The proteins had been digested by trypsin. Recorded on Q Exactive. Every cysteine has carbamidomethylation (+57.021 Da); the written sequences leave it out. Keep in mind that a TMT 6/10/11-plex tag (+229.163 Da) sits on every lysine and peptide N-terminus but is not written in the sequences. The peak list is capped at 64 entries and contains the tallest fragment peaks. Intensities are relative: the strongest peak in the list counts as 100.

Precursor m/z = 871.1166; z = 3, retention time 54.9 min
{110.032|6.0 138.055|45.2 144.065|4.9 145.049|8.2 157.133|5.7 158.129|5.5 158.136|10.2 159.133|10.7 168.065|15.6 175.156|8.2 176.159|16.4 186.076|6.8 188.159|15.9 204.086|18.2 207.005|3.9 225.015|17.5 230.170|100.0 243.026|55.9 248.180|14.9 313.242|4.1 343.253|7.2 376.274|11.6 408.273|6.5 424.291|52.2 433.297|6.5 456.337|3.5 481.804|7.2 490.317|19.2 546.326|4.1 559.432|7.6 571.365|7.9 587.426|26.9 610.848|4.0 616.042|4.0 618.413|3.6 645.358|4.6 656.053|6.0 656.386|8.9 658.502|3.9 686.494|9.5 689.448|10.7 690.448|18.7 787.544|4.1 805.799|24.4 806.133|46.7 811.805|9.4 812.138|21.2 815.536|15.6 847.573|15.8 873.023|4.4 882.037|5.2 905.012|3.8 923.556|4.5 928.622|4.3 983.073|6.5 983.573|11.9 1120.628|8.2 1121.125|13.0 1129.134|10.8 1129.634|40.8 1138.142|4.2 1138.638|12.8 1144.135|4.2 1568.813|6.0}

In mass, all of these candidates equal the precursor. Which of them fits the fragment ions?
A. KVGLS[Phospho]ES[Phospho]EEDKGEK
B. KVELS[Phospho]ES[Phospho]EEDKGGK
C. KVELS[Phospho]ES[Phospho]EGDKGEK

B.

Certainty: 0.99
What each peak is: cleaved tag = 230.170 | y1 = 376.274 | b3^2+ = 408.273 | y4^2+ = 424.291 | y2 = 433.297 | y5^2+ = 481.804 | y3 = 490.317 | y6^2+ = 546.326 | a1 = 559.432 | b1 = 587.426 | y7^2+ = 610.848 | y8-H3PO4^2+ = 645.358 | a2 = 658.502 | b2 = 686.494 | a3 = 787.544 | b3 = 815.536 | y4 = 847.573 | b4 = 928.622